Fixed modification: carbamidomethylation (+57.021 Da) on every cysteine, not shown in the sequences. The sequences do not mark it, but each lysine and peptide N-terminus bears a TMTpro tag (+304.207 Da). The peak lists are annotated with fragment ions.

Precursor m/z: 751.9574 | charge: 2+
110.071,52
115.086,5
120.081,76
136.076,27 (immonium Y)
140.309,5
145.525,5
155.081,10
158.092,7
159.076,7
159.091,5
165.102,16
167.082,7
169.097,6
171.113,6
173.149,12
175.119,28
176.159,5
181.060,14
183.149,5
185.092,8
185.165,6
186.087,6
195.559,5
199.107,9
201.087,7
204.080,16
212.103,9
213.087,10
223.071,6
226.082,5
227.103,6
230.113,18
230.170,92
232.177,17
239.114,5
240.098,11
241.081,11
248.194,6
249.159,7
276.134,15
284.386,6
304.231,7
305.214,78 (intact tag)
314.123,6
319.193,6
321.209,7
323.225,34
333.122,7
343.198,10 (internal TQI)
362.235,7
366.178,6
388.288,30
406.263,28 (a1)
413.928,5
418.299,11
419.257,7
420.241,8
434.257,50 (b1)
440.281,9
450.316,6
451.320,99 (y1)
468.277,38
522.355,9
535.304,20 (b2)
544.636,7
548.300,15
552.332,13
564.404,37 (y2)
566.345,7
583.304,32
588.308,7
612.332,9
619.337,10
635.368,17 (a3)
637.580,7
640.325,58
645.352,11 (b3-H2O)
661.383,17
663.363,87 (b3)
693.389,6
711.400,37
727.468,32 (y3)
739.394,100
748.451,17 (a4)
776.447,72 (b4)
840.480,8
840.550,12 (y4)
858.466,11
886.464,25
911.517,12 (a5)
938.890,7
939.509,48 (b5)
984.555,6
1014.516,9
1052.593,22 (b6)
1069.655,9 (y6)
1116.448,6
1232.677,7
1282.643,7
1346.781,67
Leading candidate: ETQIYIK (prob. 99%)
PTMs: only the fixed ones; Formula: C57[13C]14H117N11[15N]4O19; Theoretical neutral mass: 1501.9001 Da; Mass error: +0.1 ppm; Explained intensity: 36%; Cleavages seen: 6 of 6; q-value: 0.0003; Residues the ladder does not order: none

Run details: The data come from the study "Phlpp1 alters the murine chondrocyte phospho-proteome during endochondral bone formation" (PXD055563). The sample was taken from Mus musculus. Recorded for this sample: material: chondrocytes; extract: total protein (unenriched); fraction: 06. The enzyme used for digestion was trypsin. Run on Orbitrap Fusion Lumos.